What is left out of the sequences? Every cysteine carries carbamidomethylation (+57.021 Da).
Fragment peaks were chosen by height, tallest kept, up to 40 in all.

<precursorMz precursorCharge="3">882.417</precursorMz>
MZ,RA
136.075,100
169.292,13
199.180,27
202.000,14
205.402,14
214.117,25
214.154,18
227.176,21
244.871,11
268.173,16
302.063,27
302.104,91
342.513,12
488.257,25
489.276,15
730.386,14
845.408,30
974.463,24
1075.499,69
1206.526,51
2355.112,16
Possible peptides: {"QLLDKDLAYESYMTEDELNAQR": "probable"}
Modified residues: none; Elemental formula: C113H177N29O42S; Calculated mass: 2644.2327 Da; Matched intensity: 60%; Organism: Liquorilactobacillus hordei; Neutral mass: 2644.229 Da; Order not fixed by the main ion series: Q1-Y12, E17-L18, N19-R22
Peak labels:
  136.075 imm. Y
  199.180 internal LL-CO
  214.154 a(2)
  227.176 internal LL
  488.257 y(4)
  730.386 y(6)
  845.408 y(7)
  974.463 y(8)
  1075.499 y(9)
  1206.526 y(10)

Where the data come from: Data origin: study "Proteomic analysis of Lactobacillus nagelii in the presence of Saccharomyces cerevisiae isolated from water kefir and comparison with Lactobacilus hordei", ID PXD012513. Sample conditions: organism: Liquorilactobacillus hordei; strain: TMW 1.1822; material: whole culture cells; treatment: none (single culture); time: 10 hour; medium: water kefir medium. Digestion: trypsin. Instrument and fragmentation method: Q Exactive HF, HCD.